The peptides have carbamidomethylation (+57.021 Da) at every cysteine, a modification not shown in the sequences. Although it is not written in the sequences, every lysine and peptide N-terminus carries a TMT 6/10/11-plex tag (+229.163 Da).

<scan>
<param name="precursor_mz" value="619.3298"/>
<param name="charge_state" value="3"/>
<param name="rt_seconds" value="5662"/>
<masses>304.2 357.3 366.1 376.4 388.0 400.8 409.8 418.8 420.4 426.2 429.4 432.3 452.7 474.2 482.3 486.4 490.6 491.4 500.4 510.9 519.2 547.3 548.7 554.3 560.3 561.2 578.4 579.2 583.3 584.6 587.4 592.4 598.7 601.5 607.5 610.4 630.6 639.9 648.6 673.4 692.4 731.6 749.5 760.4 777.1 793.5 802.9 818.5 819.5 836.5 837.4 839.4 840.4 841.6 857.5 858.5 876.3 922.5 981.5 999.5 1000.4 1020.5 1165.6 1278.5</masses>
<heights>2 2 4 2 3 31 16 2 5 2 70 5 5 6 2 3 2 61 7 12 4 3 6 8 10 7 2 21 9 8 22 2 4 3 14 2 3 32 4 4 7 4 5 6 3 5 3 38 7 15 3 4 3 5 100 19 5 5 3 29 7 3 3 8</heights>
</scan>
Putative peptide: AVFTTSYPSLQQER
Chance of being right: 99%
Monoisotopic mass: 1854.9679 Da
Explained intensity: 67%
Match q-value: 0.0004
Source protein: Small RNA 2'-O-methyltransferase (HENMT1, Q5T8I9)
Protein positions: 252-265
Taxon: Homo sapiens
Observed mass: 1854.968 Da
Explained peaks:
857.5  y7
429.4  y7^2
491.4  b7-H2O^2
818.5  b6-H2O
639.9  b10-H2O^2
999.5  b7
858.5  y7 isotope
836.5  b6
510.9  y8^2
560.3  y4
583.3  b9-H2O^2
554.3  y9^2
819.5  b6-H2O isotope
500.4  b7^2
1000.4  b7 isotope
760.4  y6
749.5  b5
432.3  y3
841.6  b13^2
839.4  y7-H2O
673.4  y5
981.5  b7-H2O
777.1  b12^2
1020.5  y8
837.4  b6 isotope
547.3  b3
592.4  b9^2
304.2  y2

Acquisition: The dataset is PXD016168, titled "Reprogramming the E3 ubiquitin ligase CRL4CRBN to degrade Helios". Source species: Homo sapiens. Sample details: run type: fraction series; strain: Jurkat; material: cells; health: T-cell acute lymphoblastic leukemia cell line; time: 4 hours; tmt channels: vehicle (DMSO) x3, ALV1 1 µM, ALV2 1 µM; fraction: 2. Digestion of the proteins employed trypsin. The mass spectrometer used was Orbitrap Fusion Lumos, with CID as the fragmentation method. Expect fragment mass errors of up to 0.5 m/z.